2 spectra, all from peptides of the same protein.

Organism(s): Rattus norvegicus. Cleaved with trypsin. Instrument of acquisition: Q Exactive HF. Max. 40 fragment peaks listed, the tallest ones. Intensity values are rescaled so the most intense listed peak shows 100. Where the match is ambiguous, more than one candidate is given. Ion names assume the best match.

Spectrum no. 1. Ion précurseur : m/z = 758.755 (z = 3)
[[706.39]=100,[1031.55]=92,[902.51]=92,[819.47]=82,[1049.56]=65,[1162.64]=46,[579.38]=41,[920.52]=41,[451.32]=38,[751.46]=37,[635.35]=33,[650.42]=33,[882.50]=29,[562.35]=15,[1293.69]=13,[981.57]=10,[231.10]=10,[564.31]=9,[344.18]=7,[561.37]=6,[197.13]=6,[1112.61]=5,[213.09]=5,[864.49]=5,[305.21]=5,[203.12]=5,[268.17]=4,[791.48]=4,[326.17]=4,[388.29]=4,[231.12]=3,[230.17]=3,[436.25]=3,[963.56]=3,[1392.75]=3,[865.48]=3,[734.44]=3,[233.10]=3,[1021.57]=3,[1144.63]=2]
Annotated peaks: 451.32 (y(1) +K[+304.2071]); 579.38 (y(2) +Q); 650.42 (y(3) +A); 751.46 (y(4) +T); 882.50 (y(5) +M); 981.57 (y(6) +V); 1112.61 (y(7) +M); 436.25 (b(1) +[+304.2071]-M); 564.31 (b(2) +Q); 635.35 (b(3) +A); 706.39 (b(4) +A); 819.47 (b(5) +I); 920.52 (b(6) +T); 1049.56 (b(7) +E); 1162.64 (b(8) +L); 1293.69 (b(9) +M); 1392.75 (b(10) +V); 561.37 (y(2)-H2O); 562.35 (y(2)-NH3); 734.44 (y(4)-NH3); 864.49 (y(5)-H2O); 865.48 (y(5)-NH3); 963.56 (y(6)-H2O); 902.51 (b(6)-H2O); 1031.55 (b(7)-H2O); 1144.63 (b(8)-H2O); 791.48 (a(5)); 1021.57 (a(7)); 203.12 (int(MV-CO)); 213.09 (int(TE-H2O)); 231.10 (int(TE)); 231.12 (int(MV)); 233.10 (int(MT)); 326.17 (int(ITE-H2O)); 344.18 (int(ITE)); 305.21 (intact tag)
Proposed sequence: [+304.2071]-MQAAITELMVMTAQK[+304.2071]
Posterior probability: 99%
Alternative assignments: none in contention

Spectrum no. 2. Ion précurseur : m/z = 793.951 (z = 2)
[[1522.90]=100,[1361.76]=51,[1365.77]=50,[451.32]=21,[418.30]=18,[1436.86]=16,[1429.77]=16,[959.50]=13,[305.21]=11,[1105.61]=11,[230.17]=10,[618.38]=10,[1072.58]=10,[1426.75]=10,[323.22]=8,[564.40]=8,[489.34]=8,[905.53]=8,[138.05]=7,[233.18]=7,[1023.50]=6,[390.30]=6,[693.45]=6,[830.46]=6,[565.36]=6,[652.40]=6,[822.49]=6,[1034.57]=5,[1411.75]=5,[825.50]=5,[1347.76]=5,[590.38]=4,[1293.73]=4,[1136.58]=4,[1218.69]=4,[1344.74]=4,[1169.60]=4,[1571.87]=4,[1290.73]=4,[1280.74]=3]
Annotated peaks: 451.32 (y(1) +K[+304.2071]); 564.40 (y(2) +I); 693.45 (y(3) +E); 822.49 (y(4) +E); 1169.60 (y(7) +AEM[+15.9949]); 418.30 (b(1) +[+304.2071]-L); 489.34 (b(2) +A); 618.38 (b(3) +E); 1023.50 (b(6) +M[+15.9949]EE); 1136.58 (b(7) +I); 905.53 (y(5)-CH4SO); 1034.57 (y(6)-CH4SO); 1105.61 (y(7)-CH4SO); 830.46 (b(5)-CH4SO); 959.50 (b(6)-CH4SO); 1072.58 (b(7)-CH4SO); 390.30 (a(1)); 590.38 (a(3)); 305.21 (intact tag)
Proposed sequence: [+304.2071]-LAEM[+15.9949]EEIK[+304.2071]
Posterior probability: 99%
Alternative assignments: none in contention

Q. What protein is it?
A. Early endosome antigen 1 (Eea1, A0A8I6AIN6).